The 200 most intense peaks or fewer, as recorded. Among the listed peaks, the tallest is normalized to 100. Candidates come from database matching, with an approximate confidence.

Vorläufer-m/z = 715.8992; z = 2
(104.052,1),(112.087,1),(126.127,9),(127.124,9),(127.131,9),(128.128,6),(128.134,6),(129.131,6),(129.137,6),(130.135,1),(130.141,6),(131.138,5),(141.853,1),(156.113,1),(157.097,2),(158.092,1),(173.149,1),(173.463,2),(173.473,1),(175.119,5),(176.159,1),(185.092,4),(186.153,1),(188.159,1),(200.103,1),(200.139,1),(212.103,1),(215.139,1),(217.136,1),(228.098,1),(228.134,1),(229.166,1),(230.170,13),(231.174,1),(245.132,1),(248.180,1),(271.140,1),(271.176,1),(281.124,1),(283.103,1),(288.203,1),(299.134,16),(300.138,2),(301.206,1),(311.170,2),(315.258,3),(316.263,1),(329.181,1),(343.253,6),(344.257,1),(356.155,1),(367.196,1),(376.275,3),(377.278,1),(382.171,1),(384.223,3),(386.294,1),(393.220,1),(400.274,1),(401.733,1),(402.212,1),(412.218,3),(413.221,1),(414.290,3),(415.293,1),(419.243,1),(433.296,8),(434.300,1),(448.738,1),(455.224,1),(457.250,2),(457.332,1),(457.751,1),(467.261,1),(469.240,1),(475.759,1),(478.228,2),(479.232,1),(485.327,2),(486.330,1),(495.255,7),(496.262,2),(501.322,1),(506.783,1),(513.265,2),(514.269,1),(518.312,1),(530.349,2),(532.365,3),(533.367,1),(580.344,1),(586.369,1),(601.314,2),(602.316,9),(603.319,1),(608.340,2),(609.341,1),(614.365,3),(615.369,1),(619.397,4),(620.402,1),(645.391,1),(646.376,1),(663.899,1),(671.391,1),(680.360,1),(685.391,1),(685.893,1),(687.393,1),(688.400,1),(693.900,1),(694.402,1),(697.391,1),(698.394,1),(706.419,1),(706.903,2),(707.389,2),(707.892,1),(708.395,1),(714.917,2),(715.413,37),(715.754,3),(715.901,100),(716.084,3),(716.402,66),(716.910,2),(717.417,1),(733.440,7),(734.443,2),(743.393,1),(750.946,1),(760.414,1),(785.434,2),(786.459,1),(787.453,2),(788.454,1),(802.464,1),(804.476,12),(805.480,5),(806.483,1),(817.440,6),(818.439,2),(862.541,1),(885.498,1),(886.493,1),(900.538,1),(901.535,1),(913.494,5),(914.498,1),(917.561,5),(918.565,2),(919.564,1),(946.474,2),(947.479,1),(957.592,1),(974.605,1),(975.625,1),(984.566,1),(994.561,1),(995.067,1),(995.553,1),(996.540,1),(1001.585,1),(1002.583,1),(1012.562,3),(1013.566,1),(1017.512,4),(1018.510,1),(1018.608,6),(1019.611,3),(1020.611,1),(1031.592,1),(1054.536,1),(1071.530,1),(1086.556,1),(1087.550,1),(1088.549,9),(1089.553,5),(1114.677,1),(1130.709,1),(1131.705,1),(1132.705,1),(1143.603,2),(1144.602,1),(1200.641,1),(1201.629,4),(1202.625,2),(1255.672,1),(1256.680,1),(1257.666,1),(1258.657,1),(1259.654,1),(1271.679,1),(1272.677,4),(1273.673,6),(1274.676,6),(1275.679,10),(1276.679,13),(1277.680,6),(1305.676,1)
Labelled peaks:
ion	m/z
y1 +R	175.119
y2 +I	288.203
y3 +M	419.243
y4 +V	518.312
y6 +NQ	760.414
y7 +G	817.440
y8 +E	946.474
y9 +A	1017.512
y10 +A	1088.549
b1 +[TMT6plex]-L	343.253
b2 +A	414.290
b3 +A	485.327
b4 +E	614.365
b5 +G	671.391
b6 +N	785.434
b7 +Q	913.494
b8 +V	1012.562
b9 +M	1143.603
b10 +I	1256.680
y1-NH3	158.092
y2-NH3	271.176
y3-NH3	402.212
y10-NH3	1071.530
a1	315.258
a2	386.294
a3	457.332
a7	885.498
a8	984.566
p-NH3 2+	707.389
p 2+	715.901
imm. M	104.052
imm. R-NH3	112.087
cleaved tag	230.170
tag reporter	126.127
tag reporter	127.124
tag reporter	127.131
tag reporter	128.128
tag reporter	128.134
tag reporter	129.131
tag reporter	129.137
tag reporter	130.135
tag reporter	130.141
tag reporter	131.138
cleaved tag M+1	231.174
a1 M+1	316.263
b1 M+1	344.257
b2 M+1	415.293
b3 M+1	486.330
b4 M+1	615.369
p-NH3 2+ M+1	707.892
p-NH3 2+ M+2	708.395
p 2+ M+1	716.402
p 2+ M+2	716.910
p 2+ M+3	717.417
y7 M+1	818.439
a7 M+1	886.493
b7 M+1	914.498
y8 M+1	947.479
b8 M+1	1013.566
y9 M+1	1018.510
y10 M+1	1089.553
b9 M+1	1144.602
Plausible peptides:
1. [TMT6plex]-LAAEGNQVMIR | 0.99
Modifications: a TMT 6/10/11-plex tag on the N-terminus
Formula: C58[13C]4H108N17[15N]O18S
Calculated monoisotopic mass: 1429.7914 Da
Precursor error: -5.3 ppm
Explained intensity: 53%
Bonds covered: 10 of 10
Protein: Beta-mannosidase B (CTHT_0073870, G0SHY9)

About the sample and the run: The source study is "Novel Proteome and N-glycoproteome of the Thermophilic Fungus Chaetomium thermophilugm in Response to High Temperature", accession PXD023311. The material is from Thermochaetoides thermophila. Recorded for this sample: strain: CGMCC 3.17990; material: mycelium; medium: CCM medium; time: 3 days growth; temperature: 30, 50 and 55 °C mixed in one TMT set; fraction: 7. Digestion protease: trypsin. Acquisition details: instrument Q Exactive Plus, fragmentation HCD.